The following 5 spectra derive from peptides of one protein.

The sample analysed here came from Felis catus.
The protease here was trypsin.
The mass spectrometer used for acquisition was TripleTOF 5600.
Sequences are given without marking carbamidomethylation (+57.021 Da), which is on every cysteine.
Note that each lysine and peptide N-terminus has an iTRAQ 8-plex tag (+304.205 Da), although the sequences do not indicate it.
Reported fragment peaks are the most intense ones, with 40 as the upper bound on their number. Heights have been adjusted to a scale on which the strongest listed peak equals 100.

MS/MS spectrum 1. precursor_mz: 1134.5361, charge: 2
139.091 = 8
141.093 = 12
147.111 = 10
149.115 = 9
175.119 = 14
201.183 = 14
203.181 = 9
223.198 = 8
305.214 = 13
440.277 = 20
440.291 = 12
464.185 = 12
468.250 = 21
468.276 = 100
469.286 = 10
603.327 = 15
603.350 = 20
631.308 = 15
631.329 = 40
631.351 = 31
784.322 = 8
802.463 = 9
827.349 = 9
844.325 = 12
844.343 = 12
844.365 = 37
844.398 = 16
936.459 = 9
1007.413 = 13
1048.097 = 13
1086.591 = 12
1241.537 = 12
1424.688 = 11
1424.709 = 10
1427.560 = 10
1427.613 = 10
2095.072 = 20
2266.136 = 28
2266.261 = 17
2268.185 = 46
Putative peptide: YYPLGESFYPGPECER
P(correct): 99%
Interpreted peaks: 175.12 is y1, 305.21 is tag ion, 440.28 is a1, 464.19 is y3, 468.28 is b1, 603.35 is a2, 631.31 is int(PLGESF), 631.33 is b2, 827.35 is y7-NH3, 844.37 is y7, 1007.41 is y8, 1241.54 is y10, 1424.71 is b9, 1427.61 is y12

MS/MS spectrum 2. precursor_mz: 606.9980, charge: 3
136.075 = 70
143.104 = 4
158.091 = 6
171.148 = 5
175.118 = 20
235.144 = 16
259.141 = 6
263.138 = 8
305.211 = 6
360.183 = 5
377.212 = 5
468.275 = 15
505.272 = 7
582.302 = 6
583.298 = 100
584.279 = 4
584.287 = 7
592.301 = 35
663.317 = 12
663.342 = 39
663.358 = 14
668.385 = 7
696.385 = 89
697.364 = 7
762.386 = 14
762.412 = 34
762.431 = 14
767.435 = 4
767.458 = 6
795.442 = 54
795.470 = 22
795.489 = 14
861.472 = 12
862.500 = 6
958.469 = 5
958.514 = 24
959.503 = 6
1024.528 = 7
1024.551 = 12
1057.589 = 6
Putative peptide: YDLVYVVASQTTR
P(correct): 99%
Interpreted peaks: 136.08 is imm. Y, 158.09 is y1-NH3, 175.12 is y1, 235.14 is int(VY-CO), 259.14 is y2-NH3, 263.14 is int(VY), 305.21 is tag ion, 360.18 is y3-NH3, 377.21 is y3, 468.28 is b1, 505.27 is y4, 583.30 is b2, 592.30 is y5, 663.34 is y6, 668.39 is a3, 696.39 is b3, 762.41 is y7, 767.46 is a4, 795.44 is b4, 861.47 is y8, 958.51 is b5, 1024.55 is y9, 1057.59 is b6

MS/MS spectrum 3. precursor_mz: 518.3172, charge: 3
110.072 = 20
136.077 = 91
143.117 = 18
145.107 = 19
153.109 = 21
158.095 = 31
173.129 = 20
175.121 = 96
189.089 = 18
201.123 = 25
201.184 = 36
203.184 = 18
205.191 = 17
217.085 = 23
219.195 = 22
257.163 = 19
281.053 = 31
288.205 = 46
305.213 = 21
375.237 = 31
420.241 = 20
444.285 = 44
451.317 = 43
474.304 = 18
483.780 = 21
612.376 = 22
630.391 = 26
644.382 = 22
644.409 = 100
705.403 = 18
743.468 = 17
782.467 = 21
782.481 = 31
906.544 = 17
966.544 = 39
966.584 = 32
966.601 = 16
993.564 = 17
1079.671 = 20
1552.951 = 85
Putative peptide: RVSYVGLVTVR
P(correct): 99%
Interpreted peaks: 136.08 is imm. Y, 158.10 is y1-NH3, 173.13 is int(VT-CO), 175.12 is y1, 201.12 is int(VT), 257.16 is y2-NH3, 305.21 is tag ion, 375.24 is y3, 474.30 is y4, 483.78 is b6++, 630.39 is b3-NH3, 644.41 is y6, 743.47 is y7, 906.54 is y8, 966.58 is b6, 993.56 is y9, 1079.67 is b7, 1552.95 is precursor

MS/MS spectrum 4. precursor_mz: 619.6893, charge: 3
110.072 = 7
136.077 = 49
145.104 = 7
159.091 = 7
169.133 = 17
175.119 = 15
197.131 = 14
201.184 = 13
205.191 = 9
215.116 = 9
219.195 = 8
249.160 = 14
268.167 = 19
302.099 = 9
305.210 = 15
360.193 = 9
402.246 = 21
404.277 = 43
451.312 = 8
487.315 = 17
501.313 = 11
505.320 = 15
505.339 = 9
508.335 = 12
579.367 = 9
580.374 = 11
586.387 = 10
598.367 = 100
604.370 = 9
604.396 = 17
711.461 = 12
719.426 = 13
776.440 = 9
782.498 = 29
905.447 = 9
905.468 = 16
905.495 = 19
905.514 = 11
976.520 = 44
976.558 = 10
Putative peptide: VTVDGEAVALPVAVGR
P(correct): 99%
Interpreted peaks: 175.12 is y1, 215.12 is y2-NH3, 268.17 is int(PVA), 302.10 is int(DGE), 402.25 is y4, 404.28 is b1, 487.32 is b2-H2O, 501.31 is y5, 505.32 is b2, 586.39 is b3-H2O, 598.37 is y6, 604.40 is b3, 711.46 is y7, 719.43 is b4, 776.44 is b5, 782.50 is y8, 905.50 is b6, 976.52 is b7

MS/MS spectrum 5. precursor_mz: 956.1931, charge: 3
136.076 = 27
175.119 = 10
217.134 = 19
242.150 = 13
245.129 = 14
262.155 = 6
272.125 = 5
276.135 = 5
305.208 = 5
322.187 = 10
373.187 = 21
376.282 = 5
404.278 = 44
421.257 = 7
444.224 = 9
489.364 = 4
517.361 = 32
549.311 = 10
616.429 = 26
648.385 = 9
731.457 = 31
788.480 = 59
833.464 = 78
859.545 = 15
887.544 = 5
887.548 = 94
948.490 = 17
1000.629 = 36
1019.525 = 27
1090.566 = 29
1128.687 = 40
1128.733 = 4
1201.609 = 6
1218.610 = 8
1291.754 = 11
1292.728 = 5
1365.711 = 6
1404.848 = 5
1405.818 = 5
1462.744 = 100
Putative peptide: VLVDGVLQYLPFQAADGQVQVFR
P(correct): 99%
Interpreted peaks: 136.08 is imm. Y, 175.12 is y1, 217.13 is int(PF-CO), 242.15 is int(LQ), 245.13 is int(PF), 272.13 is int(VDG), 276.14 is int(FQ), 322.19 is y2, 373.19 is int(PFQ), 376.28 is a1, 404.28 is b1, 421.26 is y3, 444.22 is int(PFQA), 489.36 is a2, 517.36 is b2, 549.31 is y4, 616.43 is b3, 648.39 is y5, 731.46 is b4, 788.48 is b5, 833.46 is y7, 887.55 is b6, 948.49 is y8, 1000.63 is b7, 1019.53 is y9, 1090.57 is y10, 1128.69 is b8, 1201.61 is y11-NH3, 1218.61 is y11, 1291.75 is b9, 1365.71 is y12, 1404.85 is b10, 1462.74 is y13

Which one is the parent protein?
VWFD domain-containing protein (FCGBP, A0ABI8AHQ9).